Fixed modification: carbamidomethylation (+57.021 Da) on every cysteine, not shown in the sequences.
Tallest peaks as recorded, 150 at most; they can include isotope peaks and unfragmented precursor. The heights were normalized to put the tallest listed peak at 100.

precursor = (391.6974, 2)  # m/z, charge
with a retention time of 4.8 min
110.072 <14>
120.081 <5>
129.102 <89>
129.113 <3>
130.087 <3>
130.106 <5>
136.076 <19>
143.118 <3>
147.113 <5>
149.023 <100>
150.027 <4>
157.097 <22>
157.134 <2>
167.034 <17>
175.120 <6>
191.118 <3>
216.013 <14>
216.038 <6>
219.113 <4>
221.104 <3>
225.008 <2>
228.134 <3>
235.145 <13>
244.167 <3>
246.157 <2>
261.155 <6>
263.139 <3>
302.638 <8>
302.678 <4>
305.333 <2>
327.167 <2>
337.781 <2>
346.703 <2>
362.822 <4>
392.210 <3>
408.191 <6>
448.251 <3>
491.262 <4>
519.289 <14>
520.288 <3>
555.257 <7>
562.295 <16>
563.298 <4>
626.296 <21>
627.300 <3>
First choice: GVAFM(+15.99)NK
Confidence in the match: 99%
Mods: oxidation on M5
Formula: C34H55N9O10S
Calculated monoisotopic mass: 781.3793 Da
Mass error: +1.3 ppm
Protein: Malate dehydrogenase (LOC100841882, A0A0Q3GPP4)
Organism: Brachypodium distachyon
Precursor neutral mass: 781.380 Da
Order not shown by the fragments: G1-V2
Labelled peaks:
ion	m/z
a2	129.102
b2	157.097
y5	626.296
y5-CH4SO	562.295
y4	555.257
y2	261.155
y3	408.191
y1	147.113
F immonium	120.081
a2 isotope	130.106
y5-CH4SO isotope	563.298
y4-CH4SO	491.262
b3	228.134
y5 isotope	627.300
y1-NH3	130.087

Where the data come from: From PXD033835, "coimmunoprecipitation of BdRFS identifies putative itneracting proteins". Biological source: Brachypodium distachyon. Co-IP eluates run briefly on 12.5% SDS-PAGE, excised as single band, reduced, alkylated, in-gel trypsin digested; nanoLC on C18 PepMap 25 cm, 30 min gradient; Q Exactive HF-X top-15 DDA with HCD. The proteins underwent trypsin digestion. Fragment ions were generated by HCD.